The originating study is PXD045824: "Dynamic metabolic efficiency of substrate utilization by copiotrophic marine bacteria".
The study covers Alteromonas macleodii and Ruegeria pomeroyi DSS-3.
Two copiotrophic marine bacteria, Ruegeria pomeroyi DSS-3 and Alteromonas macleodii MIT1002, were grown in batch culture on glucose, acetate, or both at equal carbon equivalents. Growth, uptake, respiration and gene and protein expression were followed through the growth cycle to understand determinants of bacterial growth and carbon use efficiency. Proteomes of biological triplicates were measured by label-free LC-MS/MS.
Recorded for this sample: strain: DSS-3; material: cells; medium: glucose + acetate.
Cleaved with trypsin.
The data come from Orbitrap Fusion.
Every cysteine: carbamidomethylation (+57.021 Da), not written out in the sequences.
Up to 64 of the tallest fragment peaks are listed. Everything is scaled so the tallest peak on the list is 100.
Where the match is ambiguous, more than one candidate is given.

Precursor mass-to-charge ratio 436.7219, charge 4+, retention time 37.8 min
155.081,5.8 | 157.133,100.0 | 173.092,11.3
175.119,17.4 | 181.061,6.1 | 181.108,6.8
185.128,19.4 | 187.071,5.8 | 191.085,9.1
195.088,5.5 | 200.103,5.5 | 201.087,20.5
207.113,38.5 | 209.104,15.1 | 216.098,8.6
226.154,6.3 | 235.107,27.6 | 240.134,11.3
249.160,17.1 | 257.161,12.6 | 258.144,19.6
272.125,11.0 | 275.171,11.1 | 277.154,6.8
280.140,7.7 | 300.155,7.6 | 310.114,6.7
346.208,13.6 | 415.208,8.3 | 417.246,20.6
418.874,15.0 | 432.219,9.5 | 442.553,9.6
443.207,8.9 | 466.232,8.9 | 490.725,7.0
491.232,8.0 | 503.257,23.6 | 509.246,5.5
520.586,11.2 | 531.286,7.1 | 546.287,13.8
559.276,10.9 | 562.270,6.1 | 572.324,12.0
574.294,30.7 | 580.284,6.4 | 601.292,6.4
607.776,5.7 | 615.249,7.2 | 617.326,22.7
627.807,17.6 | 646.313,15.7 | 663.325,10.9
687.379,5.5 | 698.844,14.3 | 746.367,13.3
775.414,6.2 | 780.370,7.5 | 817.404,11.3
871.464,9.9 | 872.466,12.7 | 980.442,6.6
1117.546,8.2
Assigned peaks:
y2 +QK	275.171
y3 +A	346.208
y4 +A	417.246
y5 +E	546.287
y6 +A	617.326
y7 +E	746.367
y8 +A	817.404
y11 +GDK	1117.546
y11(2+)	559.276
y12(2+) +H	627.807
y12(3+)	418.874
y13(2+) +A	663.325
y13(3+)	442.553
y14(2+) +A	698.844
y14(3+)	466.232
y15(2+) +Y	780.370
y15(3+)	520.586
b2 +AL	185.128
y2-H2O	257.161
y2-NH3	258.144
a2	157.133
prec-H2O(4+)	432.219
AE-CO internal	173.092
AH-CO internal	181.108
HG internal	195.088
AQ internal	200.103
AE internal	201.087
YA-CO internal	207.113
AH internal	209.104
YA internal	235.107
LY-CO internal	249.160
AEA internal	272.125
LY internal	277.154
AAH internal	280.140
HGD internal	310.114
YAAH internal	443.207
ID: ALYAAHGDKAEAEAAQK (99%)
Mods: none
Molecular formula: C75H118N22O26
Intensity explained: 68%
Backbone bonds with an ion: 12 of 16
Protein: Uncharacterized protein (SPO1438, Q5LTH6)
Location: 41-57
Organism: Ruegeria pomeroyi
Measured neutral mass: 1742.858 Da
Residues the ladder does not order: A1-L2, G7-K9, Q16-K17